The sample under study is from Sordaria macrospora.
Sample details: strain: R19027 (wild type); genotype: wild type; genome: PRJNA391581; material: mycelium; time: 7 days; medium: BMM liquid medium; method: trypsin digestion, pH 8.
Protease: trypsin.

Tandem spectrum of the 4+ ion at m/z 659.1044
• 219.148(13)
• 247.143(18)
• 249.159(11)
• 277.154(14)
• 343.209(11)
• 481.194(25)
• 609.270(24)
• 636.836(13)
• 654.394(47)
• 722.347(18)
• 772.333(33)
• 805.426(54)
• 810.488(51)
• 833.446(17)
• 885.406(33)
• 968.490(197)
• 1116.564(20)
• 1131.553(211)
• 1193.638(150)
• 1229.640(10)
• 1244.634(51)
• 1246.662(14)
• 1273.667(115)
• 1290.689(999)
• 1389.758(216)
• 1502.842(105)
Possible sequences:
- VFIKDMAYYIVPPNGDRPLTPAR | highly likely
Modified residues: none
Molecular formula: C122H189N31O32S
Monoisotopic mass: 2632.3836 Da
Mass error: +1.9 ppm
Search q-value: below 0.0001
Protein: P-loop containing nucleoside triphosphate hydrolase protein (SMACR_08099, A0A8S8ZKT5)
Precursor neutral mass: 2632.388 Da
Residues the ladder does not order: V1-F2, I3-A7, P13-D16, P18-T20, P21-R23
What each peak is: {"a2": 219.148, "b2": 247.143, "internal-YI-CO": 249.159, "internal-YI": 277.154, "y3": 343.209, "y6": 654.394, "b7": 805.426, "y7": 810.488, "b8": 968.490, "b9": 1131.553, "y11": 1193.638, "b10": 1244.634, "y12-NH3": 1273.667, "y12": 1290.689, "y13": 1389.758, "y14": 1502.842}